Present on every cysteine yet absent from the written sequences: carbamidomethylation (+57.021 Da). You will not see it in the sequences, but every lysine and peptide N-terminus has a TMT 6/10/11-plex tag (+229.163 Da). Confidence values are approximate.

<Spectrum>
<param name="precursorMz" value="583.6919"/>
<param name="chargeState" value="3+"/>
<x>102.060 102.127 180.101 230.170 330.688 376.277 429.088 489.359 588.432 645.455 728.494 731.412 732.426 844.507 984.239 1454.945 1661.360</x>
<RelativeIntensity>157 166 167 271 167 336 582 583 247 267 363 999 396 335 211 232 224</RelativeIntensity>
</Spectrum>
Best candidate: TLATDILM[+15.9949]GVLK
Confidence: 0.99
Other contenders: nothing close
PTMs: oxidation on M8 | Chemical formula: C73[13C]8H143N15[15N]2O22S | Monoisotopic mass: 1748.0523 Da | Precursor error: +0.9 ppm | Intensity explained: 60% | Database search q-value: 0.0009 | Source protein: RNA helicase (Dhx15, D3ZD97) | Taxon: Rattus norvegicus | Order not shown by the fragments: T1-D5, L7-M8
Ion assignments: 376.277 (y1), 489.359 (y2), 588.432 (y3), 645.455 (y4), 731.412 (b5), 844.507 (b6), 728.494 (y5-CH4SO), 230.170 (cleaved tag)

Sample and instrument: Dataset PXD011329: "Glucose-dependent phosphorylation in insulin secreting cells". In terms of species, the sample is from Rattus norvegicus. Digestion protease: trypsin. MS/MS acquired on LTQ Orbitrap Elite.